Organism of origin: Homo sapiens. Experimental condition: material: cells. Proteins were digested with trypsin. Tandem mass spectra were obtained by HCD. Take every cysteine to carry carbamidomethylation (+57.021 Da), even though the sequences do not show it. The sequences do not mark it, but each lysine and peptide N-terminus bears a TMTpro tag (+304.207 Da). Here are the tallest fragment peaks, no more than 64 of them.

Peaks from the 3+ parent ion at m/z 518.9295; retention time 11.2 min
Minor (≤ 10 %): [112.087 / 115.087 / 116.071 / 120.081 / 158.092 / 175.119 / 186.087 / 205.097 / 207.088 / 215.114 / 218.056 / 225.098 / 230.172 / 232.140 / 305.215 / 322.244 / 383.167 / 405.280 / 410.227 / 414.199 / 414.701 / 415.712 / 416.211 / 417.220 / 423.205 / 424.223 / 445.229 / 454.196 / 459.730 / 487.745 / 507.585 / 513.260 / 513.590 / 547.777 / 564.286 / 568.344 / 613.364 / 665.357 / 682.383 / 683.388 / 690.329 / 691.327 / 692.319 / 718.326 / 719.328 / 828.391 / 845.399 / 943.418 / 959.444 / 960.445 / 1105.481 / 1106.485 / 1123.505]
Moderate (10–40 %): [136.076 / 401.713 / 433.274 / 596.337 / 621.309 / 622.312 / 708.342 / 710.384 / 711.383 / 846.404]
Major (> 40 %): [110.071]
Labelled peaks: 175.119 (y1), 232.140 (y2), 417.220 (y4), 564.286 (y5), 621.309 (y6), 708.342 (y7), 845.399 (y8), 423.205 (y8^2), 959.444 (y9), 433.274 (b1), 596.337 (b2), 710.384 (b3), 424.223 (b4^2), 158.092 (y1-NH3), 215.114 (y2-NH3), 690.329 (y7-H2O), 414.199 (y8-H2O^2), 1105.481 (y10-NH3), 415.712 (b4-NH3^2), 405.280 (a1), 568.344 (a2), 682.383 (a3), 513.260 (p-NH3^3), 186.087 (internal-GQ), 205.097 (internal-GF), 207.088 (internal-HS-H2O), 225.098 (internal-HS), 110.071 (immonium H), 112.087 (immonium R-NH3), 120.081 (immonium F), 136.076 (immonium Y), 305.215 (tag ion)
Sequence: QYNHSGFGQGR
Posterior probability: 99%
Other possibilities: none close
Modified residues: only the fixed ones; Monoisotopic mass: 1553.7660 Da; Bond coverage: 9 of 10; Source protein: Protein FAM98A (FAM98A, Q8NCA5); Location: 504-514; Organism: Homo sapiens; Measured neutral mass: 1553.767 Da